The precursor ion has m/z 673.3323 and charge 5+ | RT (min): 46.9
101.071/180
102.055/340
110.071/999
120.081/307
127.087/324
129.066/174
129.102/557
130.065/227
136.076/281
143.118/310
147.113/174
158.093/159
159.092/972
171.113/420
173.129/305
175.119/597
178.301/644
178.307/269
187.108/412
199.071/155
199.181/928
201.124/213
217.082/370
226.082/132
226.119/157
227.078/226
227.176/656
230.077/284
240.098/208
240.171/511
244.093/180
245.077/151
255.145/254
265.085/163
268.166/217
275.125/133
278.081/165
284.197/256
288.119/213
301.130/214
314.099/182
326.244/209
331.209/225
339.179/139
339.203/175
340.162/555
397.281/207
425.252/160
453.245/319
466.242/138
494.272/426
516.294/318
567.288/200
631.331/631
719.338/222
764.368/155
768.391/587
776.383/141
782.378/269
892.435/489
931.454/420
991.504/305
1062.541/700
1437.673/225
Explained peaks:
175.119  y1 +R
331.209  y3 +GV
494.272  y4 +Y
631.331  y5 +H
768.391  y6 +H
931.454  y7 +Y
1437.673  y11
719.338  y11++
227.176  b2 +LL
326.244  b3 +V
397.281  b4 +A
158.093  y1-NH3
199.181  a2
284.197  int LVA
288.119  int TDA
101.071  Imm-Q
102.055  Imm-E
110.071  Imm-H
136.076  Imm-Y
Peptide: LLVAVTDAEQDVNDESIITM(diox)NKYHHYGVR, probability 35% or anything else, probability 65%
Precursor neutral mass: 3361.625 Da

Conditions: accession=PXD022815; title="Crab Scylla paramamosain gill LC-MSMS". Organism of origin: Scylla paramamosain. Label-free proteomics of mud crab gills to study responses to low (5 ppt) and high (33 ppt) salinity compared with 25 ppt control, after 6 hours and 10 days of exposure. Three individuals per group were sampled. Proteins were subjected to digestion with trypsin. Instrument = Orbitrap Fusion Lumos; fragmentation = HCD.